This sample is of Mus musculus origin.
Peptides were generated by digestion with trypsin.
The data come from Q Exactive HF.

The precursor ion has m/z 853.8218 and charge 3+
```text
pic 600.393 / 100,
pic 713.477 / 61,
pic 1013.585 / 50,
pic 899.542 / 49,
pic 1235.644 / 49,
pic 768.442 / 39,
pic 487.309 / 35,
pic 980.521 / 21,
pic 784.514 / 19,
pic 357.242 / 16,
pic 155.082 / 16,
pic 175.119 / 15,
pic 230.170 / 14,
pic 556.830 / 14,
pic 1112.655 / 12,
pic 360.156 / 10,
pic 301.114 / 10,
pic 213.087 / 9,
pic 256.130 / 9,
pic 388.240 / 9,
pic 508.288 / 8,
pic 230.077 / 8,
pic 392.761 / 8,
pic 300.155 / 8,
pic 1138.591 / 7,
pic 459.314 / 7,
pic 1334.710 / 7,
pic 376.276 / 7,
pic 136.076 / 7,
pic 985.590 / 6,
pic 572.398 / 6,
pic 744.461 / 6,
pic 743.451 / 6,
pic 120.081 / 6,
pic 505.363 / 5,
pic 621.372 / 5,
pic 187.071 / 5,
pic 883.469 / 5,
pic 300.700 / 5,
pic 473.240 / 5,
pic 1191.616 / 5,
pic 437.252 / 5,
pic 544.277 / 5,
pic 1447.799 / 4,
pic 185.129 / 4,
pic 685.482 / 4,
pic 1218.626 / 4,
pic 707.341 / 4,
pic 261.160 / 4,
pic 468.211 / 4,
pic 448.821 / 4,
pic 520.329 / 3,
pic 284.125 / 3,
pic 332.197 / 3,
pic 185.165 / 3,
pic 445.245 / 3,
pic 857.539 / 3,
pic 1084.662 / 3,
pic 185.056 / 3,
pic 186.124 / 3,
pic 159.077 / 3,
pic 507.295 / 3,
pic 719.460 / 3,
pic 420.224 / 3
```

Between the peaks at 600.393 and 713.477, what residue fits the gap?
The distance between the peaks is 113.084, which fits the residue mass of leucine or isoleucine (L/I), 113.084.

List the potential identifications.
- (+229.16)-GTVLLADNVIVPGTPDFLAYVR	99%

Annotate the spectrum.
600.393 b4
713.477 b5
1013.585 b8
899.542 b7
1235.644 y11
768.442 y6
487.309 b3
980.521 y8
784.514 b6
155.082 int. PG
175.119 y1
230.170 intact tag
1112.655 b9
360.156 int. PDF
301.114 int. ADN
213.087 int. PD
256.130 int. PGT
388.240 b2
508.288 y4
230.077 int. DN
300.155 int. LAD
1138.591 y10
459.314 a3
1334.710 y12
136.076 Y immonium
985.590 a8
572.398 a4
120.081 F immonium
621.372 y5
187.071 int. AD
883.469 y7
473.240 int. PDFL
437.252 y3
544.277 int. PDFLA
1447.799 y13
185.129 int. LA
685.482 a5
1218.626 y11-NH3
707.341 int. PDFLAY
261.160 int. FL
468.211 int. PGTPD
332.197 int. FLA
1084.662 a9
159.077 int. GT
420.224 y3-NH3